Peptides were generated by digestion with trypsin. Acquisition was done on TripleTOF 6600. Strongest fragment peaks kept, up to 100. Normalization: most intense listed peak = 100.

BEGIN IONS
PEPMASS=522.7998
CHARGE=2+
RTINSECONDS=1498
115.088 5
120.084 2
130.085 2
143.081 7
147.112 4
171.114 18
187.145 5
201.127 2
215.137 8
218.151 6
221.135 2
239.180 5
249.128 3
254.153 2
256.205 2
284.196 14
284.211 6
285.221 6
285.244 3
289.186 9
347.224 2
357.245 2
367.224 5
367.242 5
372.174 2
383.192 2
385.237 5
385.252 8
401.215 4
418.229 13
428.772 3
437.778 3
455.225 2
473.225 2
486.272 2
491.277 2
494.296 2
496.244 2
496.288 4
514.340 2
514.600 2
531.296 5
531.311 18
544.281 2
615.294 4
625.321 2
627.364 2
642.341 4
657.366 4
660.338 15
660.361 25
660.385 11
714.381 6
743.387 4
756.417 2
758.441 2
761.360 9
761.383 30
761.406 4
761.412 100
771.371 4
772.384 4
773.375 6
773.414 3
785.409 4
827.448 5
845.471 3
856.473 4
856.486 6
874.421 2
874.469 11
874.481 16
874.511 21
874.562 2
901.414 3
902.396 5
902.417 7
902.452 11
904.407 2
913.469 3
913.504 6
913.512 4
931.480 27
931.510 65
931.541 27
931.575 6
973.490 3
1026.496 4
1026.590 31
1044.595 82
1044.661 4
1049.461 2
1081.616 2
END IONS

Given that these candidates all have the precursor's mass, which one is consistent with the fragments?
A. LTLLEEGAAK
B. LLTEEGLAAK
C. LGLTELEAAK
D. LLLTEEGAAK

C fits best. Matched b and y ion counts: 7 for A, 6 for B, 15 for C and 6 for D.

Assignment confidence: 99%
Peak identities: 130.085 = y1-NH3+; 147.112 = y1+; 171.114 = b2+; 201.127 = y2-NH3+; 218.151 = y2+; 256.205 = a3+; 284.196 = b3+; 289.186 = y3+; 357.245 = a4+; 367.242 = b4-H2O+; 372.174 = internal ELE; 385.237 = b4+; 418.229 = y4+; 473.225 = internal TELE; 496.288 = b5-H2O+; 531.311 = y5+; 627.364 = b6+; 642.341 = y6-H2O+; 660.361 = y6+; 743.387 = y7-H2O+; 756.417 = b7+; 761.406 = y7+; 827.448 = b8+; 856.473 = y8-H2O+; 874.481 = y8+; 913.504 = y9-H2O+; 931.510 = y9+; 1044.595 = precursor+